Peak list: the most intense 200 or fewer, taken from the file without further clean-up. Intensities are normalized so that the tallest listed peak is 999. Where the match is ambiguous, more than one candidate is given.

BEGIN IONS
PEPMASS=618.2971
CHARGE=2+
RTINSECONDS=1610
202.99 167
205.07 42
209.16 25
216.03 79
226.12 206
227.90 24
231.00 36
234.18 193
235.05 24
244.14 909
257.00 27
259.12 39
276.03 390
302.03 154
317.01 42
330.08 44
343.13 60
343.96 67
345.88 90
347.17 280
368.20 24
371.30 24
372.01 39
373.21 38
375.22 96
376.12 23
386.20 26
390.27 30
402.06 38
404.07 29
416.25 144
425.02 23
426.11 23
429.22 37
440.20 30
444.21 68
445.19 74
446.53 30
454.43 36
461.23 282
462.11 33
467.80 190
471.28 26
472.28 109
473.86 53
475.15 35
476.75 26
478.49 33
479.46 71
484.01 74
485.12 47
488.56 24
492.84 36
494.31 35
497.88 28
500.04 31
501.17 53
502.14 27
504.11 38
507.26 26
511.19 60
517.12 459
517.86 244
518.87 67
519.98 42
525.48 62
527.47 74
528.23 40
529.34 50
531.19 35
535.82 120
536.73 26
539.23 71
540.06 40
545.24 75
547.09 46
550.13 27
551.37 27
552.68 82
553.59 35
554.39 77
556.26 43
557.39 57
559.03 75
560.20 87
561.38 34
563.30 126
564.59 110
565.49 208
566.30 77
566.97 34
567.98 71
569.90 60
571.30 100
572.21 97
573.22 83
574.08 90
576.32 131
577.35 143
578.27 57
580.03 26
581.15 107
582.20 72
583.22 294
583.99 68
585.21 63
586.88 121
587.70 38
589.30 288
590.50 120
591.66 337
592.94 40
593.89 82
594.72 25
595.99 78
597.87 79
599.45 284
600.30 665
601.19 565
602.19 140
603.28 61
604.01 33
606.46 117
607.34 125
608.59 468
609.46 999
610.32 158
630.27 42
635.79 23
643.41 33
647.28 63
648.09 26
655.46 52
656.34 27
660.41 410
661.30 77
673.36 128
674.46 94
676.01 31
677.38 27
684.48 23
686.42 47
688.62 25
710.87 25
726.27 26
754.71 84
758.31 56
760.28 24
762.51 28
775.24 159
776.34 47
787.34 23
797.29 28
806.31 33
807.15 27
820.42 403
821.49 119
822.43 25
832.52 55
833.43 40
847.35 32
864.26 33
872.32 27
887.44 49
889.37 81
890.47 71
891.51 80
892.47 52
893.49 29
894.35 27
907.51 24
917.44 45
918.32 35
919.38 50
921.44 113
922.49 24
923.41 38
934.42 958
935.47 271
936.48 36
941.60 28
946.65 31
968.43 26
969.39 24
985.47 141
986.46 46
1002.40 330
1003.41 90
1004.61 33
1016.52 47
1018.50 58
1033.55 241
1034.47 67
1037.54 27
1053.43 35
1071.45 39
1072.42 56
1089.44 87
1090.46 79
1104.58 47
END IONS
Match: MAVNC[+57.0215]AQNISK, probability 99%
Modifications: carbamidomethylation on C5
Calculated mass: 1234.5798 Da
Precursor error: -0.1 ppm
Explained intensity: 37%
Bond coverage: 9 of 10
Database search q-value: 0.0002
Precursor neutral mass: 1234.580 Da
Order taken from the database: M1-A2
Peaks accounted for:
- y2, 234.18
- y3, 347.17
- y4, 461.23
- y5, 589.30
- y6, 660.41
- y7, 820.42
- y8, 934.42
- y8^2, 467.80
- y9, 1033.55
- y9^2, 517.12
- b2, 202.99
- b3, 302.03
- b4, 416.25
- b5, 576.32
- b6, 647.28
- b7, 775.24
- b8, 889.37
- b9, 1002.40
- b10, 1089.44
- y5-18, 571.30
- b7-17, 758.31
- b8-17, 872.32
- b9-17, 985.47
- b10-18, 1071.45
- b10-17, 1072.42
- precursor-18^2, 609.46
- y4+i, 462.11
- y5+i, 590.50
- b6+i, 648.09
- y6+i, 661.30
- b7+i, 776.34
- y7+i, 821.49
- y8+i, 935.47
- b9-17+i, 986.46
- b9+i, 1003.41
- y9+i, 1034.47

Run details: The protease here was trypsin. Fragmentation used: CID. Low-resolution MS/MS; allow 0.5 m/z on fragment masses.